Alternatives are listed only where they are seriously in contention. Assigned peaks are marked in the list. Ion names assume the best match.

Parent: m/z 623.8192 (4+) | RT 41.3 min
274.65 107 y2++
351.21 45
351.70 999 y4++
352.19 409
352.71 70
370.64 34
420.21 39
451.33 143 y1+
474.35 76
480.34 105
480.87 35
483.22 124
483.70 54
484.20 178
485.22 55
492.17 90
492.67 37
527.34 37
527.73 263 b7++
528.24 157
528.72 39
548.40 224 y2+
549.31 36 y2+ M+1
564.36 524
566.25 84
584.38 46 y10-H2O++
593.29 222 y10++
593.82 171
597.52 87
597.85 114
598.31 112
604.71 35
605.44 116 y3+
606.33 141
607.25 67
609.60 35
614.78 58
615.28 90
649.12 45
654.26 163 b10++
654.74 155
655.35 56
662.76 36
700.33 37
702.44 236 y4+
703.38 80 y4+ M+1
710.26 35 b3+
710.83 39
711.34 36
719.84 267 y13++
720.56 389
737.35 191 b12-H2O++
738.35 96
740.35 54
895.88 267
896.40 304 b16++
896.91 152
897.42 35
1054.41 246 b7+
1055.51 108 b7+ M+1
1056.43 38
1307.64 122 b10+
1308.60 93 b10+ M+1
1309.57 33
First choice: [TMTpro]-M[Oxidation]EEESGAPGVPSGNGAPGPK[TMTpro]
Estimated probability: 90%
PTMs: a TMTpro tag on the N-terminus, oxidation on M1 and a TMTpro tag on K20 | Formula: C93[13C]14H172N24[15N]4O37S | Monoisotopic mass: 2491.2510 Da | Intensity explained: 47% | Cleavages seen: 7 of 19 | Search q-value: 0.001 | From protein: Heterogeneous nuclear ribonucleoprotein M (HNRNPM, P52272) | Neutral mass: 2491.248 Da

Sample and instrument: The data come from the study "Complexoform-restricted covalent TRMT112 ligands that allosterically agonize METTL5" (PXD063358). The sample was taken from Homo sapiens. Ramos cells treated with competitors (50 µM, 3 h) then alkyne probes (10 µM, 1 h); lysate click-conjugated to biotin-azide, streptavidin-enriched, on-bead trypsin digest, TMT labelled, fractionated; C18 nanoLC, Orbitrap MS3-based TMT quantification. Conditions of this sample: strain: Ramos; material: cells; extract: streptavidin enrichment of probe-labelled proteins (protein-directed ABPP); method: TMT multiplex, MS3, Orbitrap; multiplexed conditions: DMSO or competitors FWG-1A, FWG-1B, FWG-2A, FWG-2B (50 µM, 3 h) followed by alkyne probes FWG-3A, FWG-3B, FWG-4A, FWG-4B (10 µM, 1 h); fraction: 04. Digest: trypsin. The experiment used CID for fragmentation. Expect fragment mass errors of up to 0.5 m/z.